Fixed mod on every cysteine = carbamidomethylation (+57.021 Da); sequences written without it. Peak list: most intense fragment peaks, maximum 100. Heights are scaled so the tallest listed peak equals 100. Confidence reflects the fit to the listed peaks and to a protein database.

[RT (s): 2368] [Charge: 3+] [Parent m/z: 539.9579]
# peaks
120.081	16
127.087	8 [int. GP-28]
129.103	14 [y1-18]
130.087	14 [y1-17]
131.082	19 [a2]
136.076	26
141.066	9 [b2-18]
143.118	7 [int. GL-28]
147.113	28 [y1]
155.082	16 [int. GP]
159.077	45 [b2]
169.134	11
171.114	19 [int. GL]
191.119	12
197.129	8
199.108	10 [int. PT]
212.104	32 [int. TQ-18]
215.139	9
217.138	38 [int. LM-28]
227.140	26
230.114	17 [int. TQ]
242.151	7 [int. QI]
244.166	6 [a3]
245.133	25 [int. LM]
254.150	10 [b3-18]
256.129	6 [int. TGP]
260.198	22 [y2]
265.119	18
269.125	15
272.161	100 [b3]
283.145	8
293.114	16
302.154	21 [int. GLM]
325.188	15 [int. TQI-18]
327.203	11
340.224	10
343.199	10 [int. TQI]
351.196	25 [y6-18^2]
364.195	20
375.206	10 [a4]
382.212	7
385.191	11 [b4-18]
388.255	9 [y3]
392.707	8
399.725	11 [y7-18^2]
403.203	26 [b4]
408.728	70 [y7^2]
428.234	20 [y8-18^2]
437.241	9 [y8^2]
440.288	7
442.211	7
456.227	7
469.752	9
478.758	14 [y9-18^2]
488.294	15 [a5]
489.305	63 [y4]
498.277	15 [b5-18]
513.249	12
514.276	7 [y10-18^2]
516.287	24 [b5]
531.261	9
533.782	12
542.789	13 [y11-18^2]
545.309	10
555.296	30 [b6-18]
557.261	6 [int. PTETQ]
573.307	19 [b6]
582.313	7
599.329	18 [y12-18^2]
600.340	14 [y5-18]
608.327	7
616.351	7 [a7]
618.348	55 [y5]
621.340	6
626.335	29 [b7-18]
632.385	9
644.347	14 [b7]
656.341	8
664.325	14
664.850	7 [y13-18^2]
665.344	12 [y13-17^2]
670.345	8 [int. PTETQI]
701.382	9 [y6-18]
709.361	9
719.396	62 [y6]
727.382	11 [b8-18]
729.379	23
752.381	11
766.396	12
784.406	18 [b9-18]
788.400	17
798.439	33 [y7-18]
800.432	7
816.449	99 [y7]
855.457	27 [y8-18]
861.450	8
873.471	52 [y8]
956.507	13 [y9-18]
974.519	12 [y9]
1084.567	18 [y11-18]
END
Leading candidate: TGLMLGATGPTETQIK
Estimated confidence: high, 99%
Monoisotopic mass: 1616.8444 Da
Cleavages seen: 14 of 15
From protein: Protein Z-dependent protease inhibitor (SERPINA10, Q9UK55)
Taxon: Homo sapiens
Neutral mass: 1616.852 Da

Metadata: The material is from Homo sapiens. Fragmentation by HCD.